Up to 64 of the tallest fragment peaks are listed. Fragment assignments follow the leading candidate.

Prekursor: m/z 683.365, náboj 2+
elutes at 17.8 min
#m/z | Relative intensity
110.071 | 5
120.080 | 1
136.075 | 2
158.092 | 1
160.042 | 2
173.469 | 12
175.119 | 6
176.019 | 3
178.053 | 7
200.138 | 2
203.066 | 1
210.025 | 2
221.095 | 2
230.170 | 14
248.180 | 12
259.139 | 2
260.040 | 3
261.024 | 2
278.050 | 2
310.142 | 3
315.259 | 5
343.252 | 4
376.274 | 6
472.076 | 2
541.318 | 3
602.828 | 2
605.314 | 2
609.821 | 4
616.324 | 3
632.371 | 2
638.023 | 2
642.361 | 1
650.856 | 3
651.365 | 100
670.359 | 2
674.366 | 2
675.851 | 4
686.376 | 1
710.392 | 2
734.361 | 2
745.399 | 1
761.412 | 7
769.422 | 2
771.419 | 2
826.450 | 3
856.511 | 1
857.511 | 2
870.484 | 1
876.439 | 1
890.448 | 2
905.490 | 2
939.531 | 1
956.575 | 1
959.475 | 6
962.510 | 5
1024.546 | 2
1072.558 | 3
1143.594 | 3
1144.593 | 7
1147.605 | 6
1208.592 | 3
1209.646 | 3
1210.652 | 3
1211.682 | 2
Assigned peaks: y1-NH3 158.09, y1 175.12, intact tag 230.17, y2-NH3 259.14, a1 315.26, b1 343.25, b3-CH4SO 541.32, b3 605.31, y6 632.37, precursor-CH4SO(2+) 651.37, b4-CH4SO 670.36, b4 734.36, y7 761.41, b5-CH4SO 769.42, b6-CH4SO 826.45, y8 876.44, b6 890.45, b7-CH4SO 939.53, y9-CH4SO 959.48, b8-H2O 1072.56
Assignment: [TMT6plex]-LM[Oxidation]DEVGLSTR [very likely, 90%]
PTMs: a TMT 6/10/11-plex tag on the N-terminus and oxidation on M2; Elemental formula: C54[13C]4H101N14[15N]O20S; Intensity explained: 55%; Protein match: RNA binding protein (CTHT_0023360, G0S4S5); Organism: Chaetomium thermophilum; Measured neutral mass: 1364.715 Da; Residues whose order the peaks leave open: V5-G6, L7-T9

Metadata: Material from Thermochaetoides thermophila was analysed. Sample conditions: strain: CGMCC 3.17990; material: mycelium; medium: CCM medium; time: 3 days growth; temperature: 30, 50 and 55 °C mixed in one TMT set; fraction: 11. Protease used: trypsin. Which instrument and fragmentation? Q Exactive Plus and HCD.